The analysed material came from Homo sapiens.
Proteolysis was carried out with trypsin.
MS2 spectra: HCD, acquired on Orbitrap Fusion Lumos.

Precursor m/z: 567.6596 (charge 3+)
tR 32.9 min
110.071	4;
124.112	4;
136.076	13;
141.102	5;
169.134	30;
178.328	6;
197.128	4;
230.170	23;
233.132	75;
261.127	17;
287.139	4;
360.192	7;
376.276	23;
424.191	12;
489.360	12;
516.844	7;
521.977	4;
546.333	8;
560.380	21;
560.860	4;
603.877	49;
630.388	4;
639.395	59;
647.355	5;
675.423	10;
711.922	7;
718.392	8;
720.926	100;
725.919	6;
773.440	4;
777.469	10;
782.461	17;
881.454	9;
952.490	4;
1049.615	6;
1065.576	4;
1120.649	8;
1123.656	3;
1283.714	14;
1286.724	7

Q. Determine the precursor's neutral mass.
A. 1699.957 Da [(m/z − 1.00728) × 3].

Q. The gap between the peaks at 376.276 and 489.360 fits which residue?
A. Taking the difference yields 113.084, in agreement with leucine or isoleucine (L/I), residue mass 113.084.

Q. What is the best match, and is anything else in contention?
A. M(ox)IYASSK(tmt)DAIK(tmt) (confidence 0.99)

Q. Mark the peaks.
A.
ion	m/z
y(9)²⁺	720.926
a(2)	233.132
y(8)²⁺	639.395
y(7)²⁺	603.877
intact tag	230.170
y(1)	376.276
b(2)	261.127
imm(Y)	136.076
y(2)	489.360
b(3)	424.191
y(4)	675.423
y(10)²⁺	777.469
y(9)-H2O²⁺	711.922
y(5)²⁺	516.844
b(3)-CH4SO	360.192
int. SSK(tmt)D	647.355
y(8)-H2O²⁺	630.388
b(2)-CH4SO	197.128